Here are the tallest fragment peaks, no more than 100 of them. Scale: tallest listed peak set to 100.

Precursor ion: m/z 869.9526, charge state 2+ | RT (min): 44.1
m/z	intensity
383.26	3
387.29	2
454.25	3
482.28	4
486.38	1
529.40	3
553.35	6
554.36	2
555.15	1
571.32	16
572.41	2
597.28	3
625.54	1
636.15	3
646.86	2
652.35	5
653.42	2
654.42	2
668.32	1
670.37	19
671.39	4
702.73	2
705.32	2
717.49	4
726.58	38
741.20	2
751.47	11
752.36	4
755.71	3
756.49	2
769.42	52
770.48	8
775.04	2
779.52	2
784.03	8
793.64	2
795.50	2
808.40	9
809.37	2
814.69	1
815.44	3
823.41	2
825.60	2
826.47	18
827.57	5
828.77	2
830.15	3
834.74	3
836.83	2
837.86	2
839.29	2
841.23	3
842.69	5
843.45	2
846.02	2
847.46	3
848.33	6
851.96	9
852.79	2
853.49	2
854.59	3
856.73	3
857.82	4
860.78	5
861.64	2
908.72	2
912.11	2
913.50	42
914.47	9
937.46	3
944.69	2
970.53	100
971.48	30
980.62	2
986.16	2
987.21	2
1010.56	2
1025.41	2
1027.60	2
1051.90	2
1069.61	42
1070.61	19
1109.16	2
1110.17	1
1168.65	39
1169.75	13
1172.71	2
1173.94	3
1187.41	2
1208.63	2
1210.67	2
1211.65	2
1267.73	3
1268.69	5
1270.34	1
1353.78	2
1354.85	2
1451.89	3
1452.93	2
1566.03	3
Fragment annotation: 387.29 (y3); 454.25 (b5-H2O); 529.40 (y5); 553.35 (b6-H2O); 554.36 (b6-H2O 13C); 571.32 (b6); 572.41 (b6 13C); 652.35 (b7-H2O); 653.42 (b7-H2O 13C); 670.37 (b7); 671.39 (b7 13C); 726.58 (y15 2+); 751.47 (b8-H2O); 769.42 (b8); 770.48 (b8 13C); 784.03 (y16 2+); 808.40 (b9-H2O); 809.37 (b9-H2O 13C); 826.47 (b9); 827.57 (b9 13C); 913.50 (y9); 914.47 (y9 13C); 970.53 (y10); 971.48 (y10 13C); 980.62 (b11); 1069.61 (y11); 1070.61 (y11 13C); 1168.65 (y12); 1169.75 (y12 13C); 1210.67 (b13); 1211.65 (b13 13C); 1267.73 (y13)
Suggested sequence: TADPSVVVGPGDDAAVIR 99%
Mods: none | Molecular formula: C74H123N21O27 | Matched intensity: 76% | Precursor neutral mass: 1737.891 Da

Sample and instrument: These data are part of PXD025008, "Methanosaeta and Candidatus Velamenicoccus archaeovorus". Digestion of the proteins employed trypsin. Recorded with CID fragmentation (instrument: LTQ Orbitrap Velos). Low-resolution MS/MS; allow 0.5 m/z on fragment masses.